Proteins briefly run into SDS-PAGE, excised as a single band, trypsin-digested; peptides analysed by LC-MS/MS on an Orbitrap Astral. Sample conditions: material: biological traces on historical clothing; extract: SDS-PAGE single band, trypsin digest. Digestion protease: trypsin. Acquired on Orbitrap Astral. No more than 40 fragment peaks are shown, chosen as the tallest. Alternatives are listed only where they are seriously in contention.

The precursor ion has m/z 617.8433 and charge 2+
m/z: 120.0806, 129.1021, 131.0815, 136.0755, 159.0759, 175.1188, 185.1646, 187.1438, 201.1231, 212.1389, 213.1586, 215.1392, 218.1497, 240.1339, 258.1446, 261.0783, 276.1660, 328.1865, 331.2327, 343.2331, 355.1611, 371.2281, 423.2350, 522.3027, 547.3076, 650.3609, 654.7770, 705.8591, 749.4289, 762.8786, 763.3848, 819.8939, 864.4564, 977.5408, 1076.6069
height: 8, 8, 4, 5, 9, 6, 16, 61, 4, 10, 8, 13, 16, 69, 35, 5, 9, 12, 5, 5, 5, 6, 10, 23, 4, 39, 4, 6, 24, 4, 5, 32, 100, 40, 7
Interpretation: GTVIDVQVFTR - 99%
Calculated monoisotopic mass: 1233.6717 Da
Bonds covered: 9 of 10
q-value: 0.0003
Residues the ladder does not order: G1-T2
Peak identities: 120.0806 -> imm. F, 131.0815 -> a2, 159.0759 -> b2, 175.1188 -> y1, 185.1646 -> int VI-CO, 201.1231 -> int TV, 213.1586 -> int VI, 240.1339 -> b3-H2O, 258.1446 -> b3, 276.1660 -> y2, 328.1865 -> int VID, 343.2331 -> a4, 371.2281 -> b4, 423.2350 -> y3, 522.3027 -> y4, 650.3609 -> y5, 749.4289 -> y6, 864.4564 -> y7, 977.5408 -> y8, 1076.6069 -> y9